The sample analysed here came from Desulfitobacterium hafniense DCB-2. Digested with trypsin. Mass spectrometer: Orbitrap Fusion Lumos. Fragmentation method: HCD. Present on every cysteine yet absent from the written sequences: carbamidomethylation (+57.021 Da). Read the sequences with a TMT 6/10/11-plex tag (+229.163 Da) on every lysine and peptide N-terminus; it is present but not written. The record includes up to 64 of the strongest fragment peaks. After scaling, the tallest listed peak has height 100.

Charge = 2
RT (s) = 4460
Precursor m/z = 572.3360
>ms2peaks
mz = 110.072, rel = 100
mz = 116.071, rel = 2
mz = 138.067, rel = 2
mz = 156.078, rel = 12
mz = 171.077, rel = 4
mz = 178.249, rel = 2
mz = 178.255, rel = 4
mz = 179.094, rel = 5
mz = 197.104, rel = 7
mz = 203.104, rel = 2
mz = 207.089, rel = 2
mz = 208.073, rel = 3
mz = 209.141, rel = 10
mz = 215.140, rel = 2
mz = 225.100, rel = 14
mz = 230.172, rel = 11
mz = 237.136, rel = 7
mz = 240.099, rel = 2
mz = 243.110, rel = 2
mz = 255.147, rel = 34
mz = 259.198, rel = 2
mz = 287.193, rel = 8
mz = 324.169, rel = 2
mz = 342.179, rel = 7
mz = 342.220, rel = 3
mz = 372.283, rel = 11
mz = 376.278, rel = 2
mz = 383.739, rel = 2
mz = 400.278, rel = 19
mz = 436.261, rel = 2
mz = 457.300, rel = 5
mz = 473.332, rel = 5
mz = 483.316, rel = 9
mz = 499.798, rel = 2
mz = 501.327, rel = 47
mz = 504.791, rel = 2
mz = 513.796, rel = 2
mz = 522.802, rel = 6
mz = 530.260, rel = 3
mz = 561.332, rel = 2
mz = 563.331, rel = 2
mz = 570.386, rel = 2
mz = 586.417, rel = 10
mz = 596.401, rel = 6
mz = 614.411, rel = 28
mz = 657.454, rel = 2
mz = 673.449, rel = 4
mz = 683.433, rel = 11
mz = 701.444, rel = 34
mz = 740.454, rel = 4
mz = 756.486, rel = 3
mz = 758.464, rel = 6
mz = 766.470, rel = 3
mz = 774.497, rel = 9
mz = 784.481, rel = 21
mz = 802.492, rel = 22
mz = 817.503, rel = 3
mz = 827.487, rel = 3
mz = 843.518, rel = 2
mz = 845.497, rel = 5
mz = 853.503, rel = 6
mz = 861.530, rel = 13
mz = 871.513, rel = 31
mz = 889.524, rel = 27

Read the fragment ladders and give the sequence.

With a charge of 2+, the precursor at m/z 572.3360 amounts to 1142.657 Da as a neutral molecule.

y ions, from the C-terminus, starting at water plus a proton (19.018):
y2 255.147: +236.129 = possibly H + V
y3 342.179: +87.032 = S
y5 530.260: +188.081 = possibly G + M, or S + T
Between the last y ion and the whole peptide (MH+): 613.40 = residues not identified by this step

b ladder, starting at 1.007 for a proton, read from the N-terminus:
b1 287.193: +286.186 = G with the terminal +229.16
b2 400.278: +113.085 = L/I
b3 501.327: +101.049 = T
b4 614.411: +113.084 = L/I
b5 701.444: +87.033 = S
b6 802.492: +101.048 = T
b7 889.524: +87.032 = S
End of the b ladder to MH+ - H2O: 236.13 = possibly H + V

Combined: GLTLSTS[gap 236.129]. These steps give only the mass of each gap. Any L could be I.

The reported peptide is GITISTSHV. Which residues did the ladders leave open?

Gap 236.129 -> HV (236.127)
Peptide mass: 1142.650 Da (calculated).

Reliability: almost certain
Peak assignments: 110.072 immonium H | 197.104 internal-SH-28 | 207.089 internal-SH-18 | 215.140 internal-IT | 225.100 internal-SH | 230.172 whole tag | 237.136 y2-18 | 255.147 y2 | 259.198 a1 | 287.193 b1 | 324.169 y3-18 | 342.179 y3 | 372.283 a2 | 400.278 b2 | 473.332 a3 | 483.316 b3-18 | 501.327 b3 | 504.791 b8-18^2+ | 513.796 b8^2+ | 530.260 y5 | 563.331 precursor-18^2+ | 586.417 a4 | 596.401 b4-18 | 614.411 b4 | 673.449 a5 | 683.433 b5-18 | 701.444 b5 | 774.497 a6 | 784.481 b6-18 | 802.492 b6 | 861.530 a7 | 871.513 b7-18 | 889.524 b7